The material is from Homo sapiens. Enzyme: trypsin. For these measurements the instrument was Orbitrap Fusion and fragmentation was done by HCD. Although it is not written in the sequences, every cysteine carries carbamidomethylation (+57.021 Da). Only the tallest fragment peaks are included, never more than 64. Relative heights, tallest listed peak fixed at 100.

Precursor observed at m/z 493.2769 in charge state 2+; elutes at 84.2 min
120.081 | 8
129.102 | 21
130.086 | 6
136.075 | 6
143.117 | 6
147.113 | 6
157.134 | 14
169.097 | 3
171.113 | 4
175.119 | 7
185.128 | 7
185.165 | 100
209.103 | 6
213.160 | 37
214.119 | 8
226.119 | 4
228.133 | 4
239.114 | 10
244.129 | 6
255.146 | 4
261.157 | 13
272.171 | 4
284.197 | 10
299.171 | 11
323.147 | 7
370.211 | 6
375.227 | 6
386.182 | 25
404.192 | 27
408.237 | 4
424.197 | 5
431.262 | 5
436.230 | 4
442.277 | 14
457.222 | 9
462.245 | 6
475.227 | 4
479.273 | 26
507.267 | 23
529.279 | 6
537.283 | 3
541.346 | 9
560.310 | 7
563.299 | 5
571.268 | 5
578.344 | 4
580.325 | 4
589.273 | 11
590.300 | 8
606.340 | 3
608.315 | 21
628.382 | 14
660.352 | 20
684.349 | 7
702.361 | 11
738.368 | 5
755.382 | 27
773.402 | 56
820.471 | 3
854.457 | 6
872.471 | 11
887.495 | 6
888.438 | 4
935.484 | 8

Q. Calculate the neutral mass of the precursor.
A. 984.539 Da, from (m/z − 1.00728) × 2.

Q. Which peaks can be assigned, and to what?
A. 404.192 [y(3)]; 475.227 [y(4)]; 589.273 [y(5)]; 702.361 [y(6)]; 773.402 [y(7)]; 872.471 [y(8)]; 213.160 [b(2)]; 284.197 [b(3)]; 820.471 [b(8)]; 386.182 [y(3)-18]; 457.222 [y(4)-18]; 571.268 [y(5)-18]; 684.349 [y(6)-18]; 755.382 [y(7)-18]; 854.457 [y(8)-18]; 185.165 [a(2)]; 143.117 [internal-VA-28]; 157.134 [internal-AL-28]; 171.113 [internal-VA]; 185.128 [internal-AL]; 209.103 [internal-AH]; 228.133 [internal-LN]; 239.114 [internal-HT]; 299.171 [internal-ALN]; 323.147 [internal-NAH]; 370.211 [internal-ALNA]; 424.197 [internal-NAHT]; 436.230 [internal-LNAH]; 120.081 [immonium F]

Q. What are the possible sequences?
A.
1. IVALNAHTF (confidence 0.99)

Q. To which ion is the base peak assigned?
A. m/z 185.165, ion a(2), the first 2 residues (IV), charge 1+, minus CO.

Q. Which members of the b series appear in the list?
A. b2, b3 and b8.

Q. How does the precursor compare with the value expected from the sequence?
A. The error is 0.0 ppm relative to the theoretical m/z of 493.2769.